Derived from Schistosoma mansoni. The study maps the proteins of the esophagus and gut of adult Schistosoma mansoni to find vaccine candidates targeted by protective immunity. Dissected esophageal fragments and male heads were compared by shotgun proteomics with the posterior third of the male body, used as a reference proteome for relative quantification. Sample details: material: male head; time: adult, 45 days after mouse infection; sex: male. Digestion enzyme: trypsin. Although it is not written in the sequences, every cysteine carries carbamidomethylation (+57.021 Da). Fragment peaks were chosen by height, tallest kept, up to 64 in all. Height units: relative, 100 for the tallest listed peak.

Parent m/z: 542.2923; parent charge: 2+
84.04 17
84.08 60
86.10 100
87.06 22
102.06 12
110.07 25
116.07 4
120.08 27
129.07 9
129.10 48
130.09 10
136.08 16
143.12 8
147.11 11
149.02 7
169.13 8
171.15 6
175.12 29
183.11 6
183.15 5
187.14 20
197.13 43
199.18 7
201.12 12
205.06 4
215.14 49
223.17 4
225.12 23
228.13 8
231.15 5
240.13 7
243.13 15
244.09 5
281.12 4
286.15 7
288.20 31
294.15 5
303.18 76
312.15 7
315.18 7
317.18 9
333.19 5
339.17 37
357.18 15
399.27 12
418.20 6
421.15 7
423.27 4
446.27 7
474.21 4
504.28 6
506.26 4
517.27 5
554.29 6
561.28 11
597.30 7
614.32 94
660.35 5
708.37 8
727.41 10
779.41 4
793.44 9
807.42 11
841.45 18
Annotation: {"y1 +R": 175.12, "y2 +Q": 303.18, "y3 +D": 418.20, "y4 +V": 517.27, "y5 +P": 614.32, "y6 +L": 727.41, "y7 +N": 841.45, "b2 +EL": 243.13, "b3 +N": 357.18, "y2-NH3": 286.15, "y5-NH3": 597.30, "b2-H2O": 225.12, "b3-H2O": 339.17, "a1": 102.06, "a2": 215.14, "internal PV-CO": 169.13, "internal PV": 197.13, "internal LN": 228.13, "internal DQ": 244.09, "internal PVD": 312.15, "imm. E-H2O": 84.04, "imm. L/I": 86.10, "imm. N": 87.06}
Putative IDs:
* ELNLPVDQR, 99%
Modifications: none
Theoretical neutral mass: 1082.5720 Da
Error: -1.8 ppm
Matched intensity: 57%
Bond coverage: 7 of 8
Protein match: 26S proteasome non-ATPase regulatory subunit 6 (G4VGE8)
Location: 62-70
Species: Schistosoma mansoni
Order not fixed by the main ion series: E1-L2